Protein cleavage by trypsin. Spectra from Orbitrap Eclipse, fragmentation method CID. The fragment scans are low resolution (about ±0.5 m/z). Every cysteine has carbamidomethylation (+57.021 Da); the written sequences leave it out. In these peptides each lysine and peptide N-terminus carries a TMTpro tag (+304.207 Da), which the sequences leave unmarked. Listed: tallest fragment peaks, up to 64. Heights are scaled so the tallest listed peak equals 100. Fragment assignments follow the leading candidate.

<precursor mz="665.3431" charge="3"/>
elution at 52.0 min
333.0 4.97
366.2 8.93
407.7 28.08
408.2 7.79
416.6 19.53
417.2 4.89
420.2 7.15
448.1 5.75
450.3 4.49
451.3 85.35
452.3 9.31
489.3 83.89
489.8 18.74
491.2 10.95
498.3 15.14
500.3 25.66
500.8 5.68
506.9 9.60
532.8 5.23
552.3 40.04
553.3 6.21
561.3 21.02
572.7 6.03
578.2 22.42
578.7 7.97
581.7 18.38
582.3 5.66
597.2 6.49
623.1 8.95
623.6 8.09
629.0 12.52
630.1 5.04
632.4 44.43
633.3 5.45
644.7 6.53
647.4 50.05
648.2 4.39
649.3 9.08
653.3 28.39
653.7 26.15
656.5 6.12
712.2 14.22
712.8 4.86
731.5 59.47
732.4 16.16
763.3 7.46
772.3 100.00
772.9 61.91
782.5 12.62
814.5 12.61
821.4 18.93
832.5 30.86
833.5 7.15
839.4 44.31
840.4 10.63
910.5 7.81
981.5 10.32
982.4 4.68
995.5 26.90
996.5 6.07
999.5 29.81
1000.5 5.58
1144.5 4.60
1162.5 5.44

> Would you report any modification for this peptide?
No, none.

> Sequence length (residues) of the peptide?
14 residues in total.

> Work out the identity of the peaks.
451.3 (y1), 552.3 (y2), 782.5 (y4), 839.4 (y5), 420.2 (y5^2), 999.5 (y6), 500.3 (y6^2), 1162.5 (y7), 581.7 (y7^2), 561.3 (b4), 731.5 (b6), 366.2 (b6^2), 832.5 (b7), 416.6 (b7^2), 995.5 (b8), 498.3 (b8^2), 578.2 (b9^2), 772.3 (b13^2), 649.3 (y3-H2O), 821.4 (y5-H2O), 981.5 (y6-H2O), 1144.5 (y7-H2O), 407.7 (b7-H2O^2), 489.3 (b8-H2O^2), 712.8 (b12-H2O^2), 763.3 (b13-H2O^2), 632.4 (b5 or y8^2), 452.3 (y1+i), 553.3 (y2+i), 732.4 (b6+i), 833.5 (b7+i), 840.4 (y5+i), 982.4 (y6-H2O+i), 996.5 (b8+i), 1000.5 (y6+i)

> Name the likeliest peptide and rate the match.
GGAAAVTYCGDDTK, 0.99

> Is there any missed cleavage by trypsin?
Zero.

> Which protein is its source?
Lipoprotein (KY5_3823, A0A291QAW0), residues 157 to 170.

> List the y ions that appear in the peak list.
y1, y2, y4, y5, y6 and y7.

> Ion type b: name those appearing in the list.
b4, b6, b7, b8, b9 and b13.